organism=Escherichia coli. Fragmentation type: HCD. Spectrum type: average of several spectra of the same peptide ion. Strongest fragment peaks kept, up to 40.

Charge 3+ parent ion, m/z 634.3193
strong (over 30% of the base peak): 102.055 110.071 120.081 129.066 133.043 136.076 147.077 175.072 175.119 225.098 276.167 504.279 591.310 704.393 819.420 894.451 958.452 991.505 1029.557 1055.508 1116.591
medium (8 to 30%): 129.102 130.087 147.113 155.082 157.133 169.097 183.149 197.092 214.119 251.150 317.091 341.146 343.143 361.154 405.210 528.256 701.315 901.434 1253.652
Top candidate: SSC(cam)SLLHSPIDLSVETR
Confidence: confident, 99%
Modified residues: carbamidomethylation on C3
Molecular formula: C79H133N23O29S
Bond coverage: 11 of 16
Protein: 5-methyltetrahydropteroyltriglutamate--homocysteine methyltransferase (metE, P25665)
Location: 321-337
Taxon: Escherichia coli
Fragment assignments:
m/z 102.055: E immonium
m/z 110.071: H immonium
m/z 133.043: C(cam) immonium
m/z 147.077: a2
m/z 175.072: b2
m/z 175.119: y1
m/z 225.098: internal HS
m/z 251.150: internal LH
m/z 276.167: y2
m/z 317.091: b3-H2O
m/z 343.143: internal C(cam)SL-H2O
m/z 361.154: internal C(cam)SL
m/z 405.210: y3
m/z 504.279: y4
m/z 591.310: y5
m/z 704.393: y6
m/z 819.420: y7
m/z 1029.557: y9
m/z 1116.591: y10
m/z 1253.652: y11